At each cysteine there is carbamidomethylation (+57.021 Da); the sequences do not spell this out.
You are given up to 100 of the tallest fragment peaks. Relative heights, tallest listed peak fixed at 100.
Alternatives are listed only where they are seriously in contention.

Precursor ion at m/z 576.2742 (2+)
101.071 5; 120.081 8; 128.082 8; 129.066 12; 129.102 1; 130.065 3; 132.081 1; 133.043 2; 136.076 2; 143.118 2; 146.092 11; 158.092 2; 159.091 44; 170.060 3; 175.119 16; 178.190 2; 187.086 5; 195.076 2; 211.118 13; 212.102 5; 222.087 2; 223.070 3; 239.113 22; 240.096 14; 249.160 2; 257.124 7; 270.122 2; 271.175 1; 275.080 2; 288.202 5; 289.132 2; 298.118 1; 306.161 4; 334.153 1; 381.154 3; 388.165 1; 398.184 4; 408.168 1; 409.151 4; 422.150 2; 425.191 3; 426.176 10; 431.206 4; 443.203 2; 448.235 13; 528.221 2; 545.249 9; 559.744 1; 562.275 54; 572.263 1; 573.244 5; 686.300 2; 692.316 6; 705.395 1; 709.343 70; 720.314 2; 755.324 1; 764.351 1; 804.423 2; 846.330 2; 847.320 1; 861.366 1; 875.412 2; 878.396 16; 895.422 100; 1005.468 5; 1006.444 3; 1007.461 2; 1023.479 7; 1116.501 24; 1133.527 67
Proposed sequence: QQWFNCIR
Estimated confidence: 99%
Theoretical neutral mass: 1150.5342 Da | Precursor error: -0.3 ppm | Matched intensity: 68% | Cleavages seen: 7 of 7 | Measured neutral mass: 1150.534 Da | Residues the ladder does not order: none
Fragment assignments: a1 101.071 | immonium F 120.081 | immonium C(cam) 133.043 | y1-NH3 158.092 | immonium W 159.091 | y1 175.119 | b2-H2O 239.113 | b2-NH3 240.096 | b2 257.124 | y2-NH3 271.175 | internal-NC 275.080 | y2 288.202 | internal-WF-CO 306.161 | internal-WF 334.153 | internal-NCI 388.165 | internal-FNC 422.150 | b3-H2O 425.191 | b3-NH3 426.176 | y3-NH3 431.206 | b3 443.203 | y3 448.235 | y4-NH3 545.249 | y4 562.275 | b4-H2O 572.263 | b4-NH3 573.244 | b5-H2O 686.300 | y5-NH3 692.316 | y5 709.343 | b6-H2O 846.330 | b6-NH3 847.320 | y6-NH3 878.396 | y6 895.422 | y7 1023.479

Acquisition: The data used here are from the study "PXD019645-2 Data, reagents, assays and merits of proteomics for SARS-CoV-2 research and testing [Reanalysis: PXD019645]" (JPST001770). Proteins were digested with trypsin. Acquired on Orbitrap Fusion Lumos.